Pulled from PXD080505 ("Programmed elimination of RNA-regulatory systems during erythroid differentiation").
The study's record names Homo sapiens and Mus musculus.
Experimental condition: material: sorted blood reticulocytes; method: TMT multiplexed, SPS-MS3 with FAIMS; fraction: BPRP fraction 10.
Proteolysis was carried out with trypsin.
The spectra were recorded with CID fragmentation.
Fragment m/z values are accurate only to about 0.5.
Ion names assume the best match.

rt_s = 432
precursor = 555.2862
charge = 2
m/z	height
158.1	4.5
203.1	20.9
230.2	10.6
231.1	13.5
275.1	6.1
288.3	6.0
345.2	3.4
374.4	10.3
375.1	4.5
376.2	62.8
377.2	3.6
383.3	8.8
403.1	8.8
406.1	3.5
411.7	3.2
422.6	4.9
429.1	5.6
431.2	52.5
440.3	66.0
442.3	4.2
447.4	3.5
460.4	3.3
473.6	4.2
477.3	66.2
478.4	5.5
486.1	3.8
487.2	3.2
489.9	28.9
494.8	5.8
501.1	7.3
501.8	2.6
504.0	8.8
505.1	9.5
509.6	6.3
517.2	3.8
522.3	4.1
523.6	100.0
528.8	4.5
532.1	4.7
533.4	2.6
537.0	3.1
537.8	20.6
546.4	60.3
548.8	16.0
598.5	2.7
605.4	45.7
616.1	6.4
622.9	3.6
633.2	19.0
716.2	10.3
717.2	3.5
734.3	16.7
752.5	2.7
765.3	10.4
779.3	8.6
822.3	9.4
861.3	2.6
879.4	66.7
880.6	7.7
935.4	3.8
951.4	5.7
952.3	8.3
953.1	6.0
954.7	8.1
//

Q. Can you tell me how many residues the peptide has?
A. Peptide length = 8 residues.

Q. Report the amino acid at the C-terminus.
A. The residue is lysine (K).

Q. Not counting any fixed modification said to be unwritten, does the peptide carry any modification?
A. Yes: carbamidomethylation on C5 and a TMT 6/10/11-plex tag on K8.

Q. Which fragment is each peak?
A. 376.2 = y1 +K(+229.16) | 477.3 = y2 +T | 605.4 = y3 +Q | 765.3 = y4 +C(+57.02) | 383.3 = y4²⁺ | 411.7 = y5²⁺ +G | 879.4 = y6 +G | 440.3 = y6²⁺ | 489.9 = y7²⁺ +V | 231.1 = b2 +MV | 345.2 = b4 +GG | 505.1 = b5 +C(+57.02) | 633.2 = b6 +Q | 734.3 = b7 +T | 374.4 = y4-H2O²⁺ | 431.2 = y6-H2O²⁺ | 716.2 = b7-H2O | 203.1 = a2 | 546.4 = p-H2O²⁺ | 377.2 = y1+i | 478.4 = y2+i

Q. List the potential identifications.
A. MVGGC(+57.02)QTK(+229.16), probability 99%

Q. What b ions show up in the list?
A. b2, b4, b5, b6 and b7.

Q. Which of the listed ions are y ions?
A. y1, y2, y3, y4, y5, y6 and y7.

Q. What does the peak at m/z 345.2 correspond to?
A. m/z 345.2 is labelled b4, which refers to the first 4 residues (MVGG), charge 1+.

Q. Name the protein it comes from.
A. Leucine-rich repeat-containing protein 47 (Lrrc47, Q505F5, Mus musculus), residues 247 to 254.